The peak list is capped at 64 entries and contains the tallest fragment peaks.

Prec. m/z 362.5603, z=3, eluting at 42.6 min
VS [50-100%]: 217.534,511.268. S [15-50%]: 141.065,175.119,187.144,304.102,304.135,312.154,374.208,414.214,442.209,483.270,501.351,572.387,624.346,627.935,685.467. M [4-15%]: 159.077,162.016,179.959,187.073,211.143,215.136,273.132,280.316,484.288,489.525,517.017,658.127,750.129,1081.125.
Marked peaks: y1 = 175.119, y4 = 501.351, y5 = 572.387, y6 = 685.467, b2 = 187.073, a2 = 159.077
Possible identities:
- ADTLLAVVKR: very strong, 99%
Mods: none | Monoisotopic mass: 1084.6604 Da | Mass error: -1.3 ppm | Bond coverage: 5 of 9 | Observed mass: 1084.659 Da | Order not fixed by the main ion series: A1-D2, T3-L4, V7-K9

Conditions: The sample comes from Bos taurus. Frozen pituitary tissue was bead-homogenised and the protein extracted, then digested with the PreOmics iST kit. Label-free LC-MS/MS used an M-Class UPLC coupled to a Q Exactive HF-X in random order. Proteins were quantified with MaxQuant. Enzymatic digestion was performed using trypsin. MS2 fragmentation method: HCD.